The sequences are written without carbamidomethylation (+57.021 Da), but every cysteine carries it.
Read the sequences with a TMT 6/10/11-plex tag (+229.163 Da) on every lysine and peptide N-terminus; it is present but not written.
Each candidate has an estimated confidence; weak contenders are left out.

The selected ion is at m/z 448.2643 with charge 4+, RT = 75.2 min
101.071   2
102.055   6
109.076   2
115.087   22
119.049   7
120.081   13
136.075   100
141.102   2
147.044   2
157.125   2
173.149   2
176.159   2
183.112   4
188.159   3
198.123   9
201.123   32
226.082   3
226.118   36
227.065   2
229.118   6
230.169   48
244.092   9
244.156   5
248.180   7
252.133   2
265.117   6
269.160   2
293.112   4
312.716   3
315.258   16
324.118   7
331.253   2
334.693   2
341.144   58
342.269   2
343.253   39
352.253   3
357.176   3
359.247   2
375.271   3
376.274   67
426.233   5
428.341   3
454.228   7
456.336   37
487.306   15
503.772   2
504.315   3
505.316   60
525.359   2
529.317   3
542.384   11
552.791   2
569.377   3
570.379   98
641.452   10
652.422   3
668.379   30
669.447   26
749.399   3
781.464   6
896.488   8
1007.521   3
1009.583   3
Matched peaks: Imm-Q (101.071) | Imm-E (102.055) | Imm-Y (136.075) | int(PQ-CO) (198.123) | int(DL-CO) (201.123) | int(PQ) (226.118) | int(DL) (229.118) | tag ion (230.169) | int(QD) (244.092) | y2-H2O++ (244.156) | int(YE-CO) (265.117) | int(YE) (293.112) | a1 (315.258) | y3++ (334.693) | int(PQD) (341.144) | b1 (343.253) | int(QDL) (357.176) | y1-NH3 (359.247) | y1 (376.274) | a2 (428.341) | int(PQDL) (454.228) | b2 (456.336) | y2-H2O (487.306) | y6-H2O++ (503.772) | y2 (505.316) | a3 (542.384) | y7-NH3++ (552.791) | b3 (570.379) | a4 (641.452) | b4-NH3 (652.422) | y3 (668.379) | b4 (669.447) | y4 (781.464) | y5 (896.488) | y6-NH3 (1007.521) | b7 (1009.583)
Candidate: ILNVPQDLYEK
Chance of being right: 0.99
Formula: C77[13C]8H138N16[15N]2O23
Calculated mass: 1789.0391 Da
Bond coverage: 9 of 10
Source protein: Acetyl-CoA carboxylase 1 (Acaca, Q5SWU9)
Protein positions: 277-287
Taxon: Mus musculus
Residues whose order the peaks leave open: P5-Q6

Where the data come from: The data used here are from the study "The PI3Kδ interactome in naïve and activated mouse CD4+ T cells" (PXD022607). The sample originates from Mus musculus. The sample: material: CD4+ T cell blasts; extract: streptavidin affinity purification; mixed: p110δ-AviTag vs control pull-down, unstimulated vs TCR-stimulated. Digest: trypsin. Mass spectrometer Q Exactive Plus, fragmentation HCD.